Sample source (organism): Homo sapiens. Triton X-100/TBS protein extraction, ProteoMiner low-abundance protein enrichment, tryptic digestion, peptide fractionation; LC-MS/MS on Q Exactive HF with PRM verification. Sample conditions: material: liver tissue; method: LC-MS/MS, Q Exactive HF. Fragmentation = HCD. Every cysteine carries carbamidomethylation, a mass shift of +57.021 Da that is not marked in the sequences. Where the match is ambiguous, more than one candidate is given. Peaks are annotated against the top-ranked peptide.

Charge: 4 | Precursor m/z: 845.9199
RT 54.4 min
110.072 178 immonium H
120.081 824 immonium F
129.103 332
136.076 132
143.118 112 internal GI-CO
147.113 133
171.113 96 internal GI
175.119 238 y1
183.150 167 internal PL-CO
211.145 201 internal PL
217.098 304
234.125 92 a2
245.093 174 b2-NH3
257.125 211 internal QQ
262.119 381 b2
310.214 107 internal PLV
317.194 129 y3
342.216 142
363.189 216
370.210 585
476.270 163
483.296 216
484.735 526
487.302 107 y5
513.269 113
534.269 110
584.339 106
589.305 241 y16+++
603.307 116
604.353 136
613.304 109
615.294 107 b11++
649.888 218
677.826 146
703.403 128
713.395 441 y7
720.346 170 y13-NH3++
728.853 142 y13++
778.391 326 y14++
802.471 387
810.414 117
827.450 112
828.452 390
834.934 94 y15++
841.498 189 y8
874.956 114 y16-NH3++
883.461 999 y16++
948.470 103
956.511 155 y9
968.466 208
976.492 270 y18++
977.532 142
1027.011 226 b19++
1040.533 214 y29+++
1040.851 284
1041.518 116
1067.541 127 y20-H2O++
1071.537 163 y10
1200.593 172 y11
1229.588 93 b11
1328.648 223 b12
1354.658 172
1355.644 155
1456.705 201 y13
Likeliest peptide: FNPPHVHGIDDVTGEPLVQQEDDKPEAVAAR (very high, 99%)
Molecular formula: C147H226N42O50
Precursor mass error: +2.1 ppm
Backbone bonds with an ion: 17 of 30
Organism: Homo sapiens
Observed mass: 3379.650 Da
Order taken from the database: F1-N2, P3-D11, G14-E15, P25-E26, A27-V28